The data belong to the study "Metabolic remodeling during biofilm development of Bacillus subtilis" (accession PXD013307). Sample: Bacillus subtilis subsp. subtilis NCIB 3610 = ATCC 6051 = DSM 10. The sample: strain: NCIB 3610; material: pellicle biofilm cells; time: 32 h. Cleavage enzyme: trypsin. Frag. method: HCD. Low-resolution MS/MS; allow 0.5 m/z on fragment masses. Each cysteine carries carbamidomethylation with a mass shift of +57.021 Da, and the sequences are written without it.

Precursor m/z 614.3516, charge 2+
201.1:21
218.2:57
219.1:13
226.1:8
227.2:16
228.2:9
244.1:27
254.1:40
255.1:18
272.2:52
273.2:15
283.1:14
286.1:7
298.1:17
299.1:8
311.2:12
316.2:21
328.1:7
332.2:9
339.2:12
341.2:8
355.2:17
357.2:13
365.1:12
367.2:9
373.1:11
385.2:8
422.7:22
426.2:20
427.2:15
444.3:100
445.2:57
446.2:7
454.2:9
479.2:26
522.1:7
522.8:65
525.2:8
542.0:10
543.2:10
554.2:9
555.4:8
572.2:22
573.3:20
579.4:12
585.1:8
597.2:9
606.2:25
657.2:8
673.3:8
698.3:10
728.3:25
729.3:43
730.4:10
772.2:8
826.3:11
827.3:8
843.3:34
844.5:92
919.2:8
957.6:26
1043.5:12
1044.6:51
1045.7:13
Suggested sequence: RDIDRIGINR (95%)
Modified residues: none; Precursor error: +3.5 ppm; Explained intensity: 18%; Cleavages seen: 5 of 9; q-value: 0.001; Source protein: ATP-dependent DNA helicase PcrA (pcrA, O34580); Position in protein: 102-111; Precursor neutral mass: 1226.689 Da; Residues the ladder does not order: R1-D2, I6-G7, I8-R10
Fragment annotation: 244.1 [a2], 254.1 [b2-H2O], 272.2 [b2], 357.2 [a3], 367.2 [b3-H2O], 572.2 [y5], 728.3 [y6], 826.3 [b7], 843.3 [y7]